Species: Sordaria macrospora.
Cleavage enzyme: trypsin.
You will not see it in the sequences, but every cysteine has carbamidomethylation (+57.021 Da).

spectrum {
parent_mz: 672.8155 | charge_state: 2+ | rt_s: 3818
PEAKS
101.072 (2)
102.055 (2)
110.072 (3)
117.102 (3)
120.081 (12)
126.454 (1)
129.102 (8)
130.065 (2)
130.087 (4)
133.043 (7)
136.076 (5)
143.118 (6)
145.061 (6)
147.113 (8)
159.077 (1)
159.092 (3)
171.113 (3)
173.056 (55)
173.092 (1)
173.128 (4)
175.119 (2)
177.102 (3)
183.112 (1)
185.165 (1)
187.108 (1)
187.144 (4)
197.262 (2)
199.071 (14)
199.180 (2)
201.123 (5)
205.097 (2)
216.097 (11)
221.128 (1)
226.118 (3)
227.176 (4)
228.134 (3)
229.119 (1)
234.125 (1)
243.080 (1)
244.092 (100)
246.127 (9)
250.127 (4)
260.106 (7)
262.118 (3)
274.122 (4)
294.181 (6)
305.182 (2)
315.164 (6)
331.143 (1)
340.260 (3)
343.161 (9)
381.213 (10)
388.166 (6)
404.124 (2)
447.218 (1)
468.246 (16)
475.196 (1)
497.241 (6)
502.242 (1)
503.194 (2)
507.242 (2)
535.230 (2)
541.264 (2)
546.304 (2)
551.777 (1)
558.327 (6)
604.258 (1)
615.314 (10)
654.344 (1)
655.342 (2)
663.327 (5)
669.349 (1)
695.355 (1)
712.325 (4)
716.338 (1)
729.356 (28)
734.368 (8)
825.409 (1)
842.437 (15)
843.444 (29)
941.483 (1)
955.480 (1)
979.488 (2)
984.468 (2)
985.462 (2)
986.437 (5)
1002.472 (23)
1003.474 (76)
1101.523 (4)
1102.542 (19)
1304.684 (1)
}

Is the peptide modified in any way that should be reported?
No, nothing to report.

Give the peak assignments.
  244.09 b3
  173.06 b2
  729.36 y6
  1002.47 y8
  468.25 y4
  842.44 y7
  120.08 Imm-F
  216.10 a3
  615.31 y5
  381.21 y3
  246.13 internal CI-CO
  343.16 b4
  147.11 y1
  129.10 y1-H2O
  260.11 internal VC
  133.04 Imm-C(cam)
  388.17 internal CIN
  315.16 a4
  294.18 y2
  143.12 internal AV-CO
  145.06 a2
  130.09 y1-NH3
  274.12 internal CI
  712.33 y6-NH3
  228.13 internal IN
  262.12 internal NF
  171.11 internal AV
  535.23 internal CINF
  984.47 y8-H2O
  503.19 b5
  331.14 internal AVC
  825.41 y7-NH3
  475.20 a5
  234.13 internal NF-CO

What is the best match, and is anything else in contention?
DGAVCINFSSFK
Reliability: confident

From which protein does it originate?
Methylenetetrahydrofolate dehydrogenase [NAD(+)] (SMACR_00239, A0A8S9A912), residues 314 to 325.

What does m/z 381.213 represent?
m/z 381.213 is assigned as y3, that is, the last 3 residues (SFK), charge 1+.